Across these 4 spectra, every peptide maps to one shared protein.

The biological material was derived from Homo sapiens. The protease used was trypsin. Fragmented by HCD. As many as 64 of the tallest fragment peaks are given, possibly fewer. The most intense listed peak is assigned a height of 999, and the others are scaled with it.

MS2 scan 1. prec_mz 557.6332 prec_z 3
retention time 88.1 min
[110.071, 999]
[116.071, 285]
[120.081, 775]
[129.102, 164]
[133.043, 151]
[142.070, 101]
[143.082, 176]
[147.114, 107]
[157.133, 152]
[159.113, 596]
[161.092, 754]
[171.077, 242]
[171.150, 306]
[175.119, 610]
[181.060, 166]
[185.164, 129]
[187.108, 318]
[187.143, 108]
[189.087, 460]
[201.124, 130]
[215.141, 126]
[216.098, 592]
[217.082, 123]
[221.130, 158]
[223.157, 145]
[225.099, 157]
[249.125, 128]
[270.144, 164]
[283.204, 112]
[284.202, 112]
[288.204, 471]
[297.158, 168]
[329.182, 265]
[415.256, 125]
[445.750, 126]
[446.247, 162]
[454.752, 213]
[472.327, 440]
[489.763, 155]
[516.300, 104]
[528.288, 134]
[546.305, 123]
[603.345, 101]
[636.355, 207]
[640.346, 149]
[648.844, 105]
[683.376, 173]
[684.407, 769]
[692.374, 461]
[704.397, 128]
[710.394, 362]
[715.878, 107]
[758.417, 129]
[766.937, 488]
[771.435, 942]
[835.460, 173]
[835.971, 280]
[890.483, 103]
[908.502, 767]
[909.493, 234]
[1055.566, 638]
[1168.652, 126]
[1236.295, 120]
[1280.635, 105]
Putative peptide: TSVSQIFHSPDLAIR, 99%
Interpreted peaks: {"immonium H": 110.071, "y7": 771.435, "immonium F": 120.081, "y6": 684.407, "y8": 908.502, "a2": 161.092, "y9": 1055.566, "y1": 175.119, "internal SV-CO": 159.113, "internal SQ": 216.098, "y2": 288.204, "y12²⁺": 692.374, "b2": 189.087, "y4": 472.327, "internal SV": 187.108, "internal SQI": 329.182, "b2-H2O": 171.077, "y8²⁺": 454.752, "y12-H2O²⁺": 683.376, "b3-H2O": 270.144, "internal HS": 225.099, "y11-NH3²⁺": 640.346, "y9²⁺": 528.288, "y10": 1168.652, "y8-H2O²⁺": 445.750, "y8-H2O": 890.483}

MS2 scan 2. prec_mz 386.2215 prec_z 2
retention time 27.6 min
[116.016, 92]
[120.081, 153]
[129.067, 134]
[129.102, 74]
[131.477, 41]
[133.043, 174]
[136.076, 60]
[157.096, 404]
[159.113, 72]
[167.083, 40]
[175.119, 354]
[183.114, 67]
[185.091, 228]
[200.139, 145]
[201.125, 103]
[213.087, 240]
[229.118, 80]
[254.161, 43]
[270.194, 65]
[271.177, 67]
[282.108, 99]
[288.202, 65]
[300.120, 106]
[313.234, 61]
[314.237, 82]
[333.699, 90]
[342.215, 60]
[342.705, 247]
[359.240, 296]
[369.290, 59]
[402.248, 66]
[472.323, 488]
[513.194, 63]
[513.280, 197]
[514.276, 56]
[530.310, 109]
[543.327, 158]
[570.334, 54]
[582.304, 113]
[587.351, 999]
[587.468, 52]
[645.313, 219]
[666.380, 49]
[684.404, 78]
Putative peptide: SPDLAIR, 99%
Interpreted peaks: {"y5": 587.351, "y4": 472.323, "a2": 157.096, "y1": 175.119, "y3": 359.240, "y6²⁺": 342.705, "internal PD": 213.087, "b2": 185.091, "b3": 300.120, "internal DL-CO": 201.125, "b3-H2O": 282.108, "y6-H2O²⁺": 333.699, "internal DL": 229.118, "y6": 684.404, "y2-NH3": 271.177, "y2-H2O": 270.194, "y2": 288.202, "y3-NH3": 342.215, "b2-H2O": 167.083}

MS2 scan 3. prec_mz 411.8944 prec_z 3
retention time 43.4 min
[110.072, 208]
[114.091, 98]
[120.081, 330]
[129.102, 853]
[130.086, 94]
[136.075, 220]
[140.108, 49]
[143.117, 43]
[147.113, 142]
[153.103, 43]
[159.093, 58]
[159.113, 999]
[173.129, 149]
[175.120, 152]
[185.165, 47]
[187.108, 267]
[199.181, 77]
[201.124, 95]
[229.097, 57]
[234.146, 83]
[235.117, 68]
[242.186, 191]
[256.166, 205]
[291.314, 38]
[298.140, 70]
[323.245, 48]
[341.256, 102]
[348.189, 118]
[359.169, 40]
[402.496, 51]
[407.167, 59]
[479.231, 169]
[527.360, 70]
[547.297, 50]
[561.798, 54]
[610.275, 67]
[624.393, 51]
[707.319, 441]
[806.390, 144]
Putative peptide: SVIKVPMMNSK, 99%
Interpreted peaks: {"a2": 159.113, "y1-H2O": 129.102, "y6": 707.319, "b2": 187.108, "internal IK": 242.186, "y4": 479.231, "y7": 806.390, "y1": 147.113, "y3": 348.189, "internal VIK": 341.256, "y1-NH3": 130.086, "y2": 234.146, "b5": 527.360, "y5": 610.275}

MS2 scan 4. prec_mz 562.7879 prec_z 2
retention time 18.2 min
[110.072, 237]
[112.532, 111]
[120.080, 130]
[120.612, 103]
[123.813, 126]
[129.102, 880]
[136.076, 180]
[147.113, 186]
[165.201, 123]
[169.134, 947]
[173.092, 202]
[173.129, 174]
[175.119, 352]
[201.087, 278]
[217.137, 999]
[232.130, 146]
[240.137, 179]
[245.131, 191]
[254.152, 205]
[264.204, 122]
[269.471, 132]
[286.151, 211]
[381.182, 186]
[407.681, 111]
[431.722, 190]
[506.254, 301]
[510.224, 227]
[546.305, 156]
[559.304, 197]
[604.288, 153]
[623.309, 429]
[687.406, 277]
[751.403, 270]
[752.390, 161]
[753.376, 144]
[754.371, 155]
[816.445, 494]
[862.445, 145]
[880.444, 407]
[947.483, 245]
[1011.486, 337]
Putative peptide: IMEKLEM[+15.9949]SK, 99%
Interpreted peaks: {"a2": 217.137, "y1-H2O": 129.102, "y7-CH4SO": 816.445, "y5": 623.309, "y7": 880.444, "y8": 1011.486, "y6-CH4SO": 687.406, "y6": 751.403, "y8-CH4SO": 947.483, "y4": 510.224, "b2": 245.131, "y7-H2O²⁺": 431.722, "y1": 147.113, "y3": 381.182, "y7-H2O": 862.445}

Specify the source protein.
Plasma protease C1 inhibitor (SERPING1, P05155).

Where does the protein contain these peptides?
TSVSQIFHSPDLAIR (219-233), SPDLAIR (227-233), SVIKVPMMNSK (318-328), IMEKLEMSK (382-390).

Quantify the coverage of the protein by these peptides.
35 out of 500 residues (7%).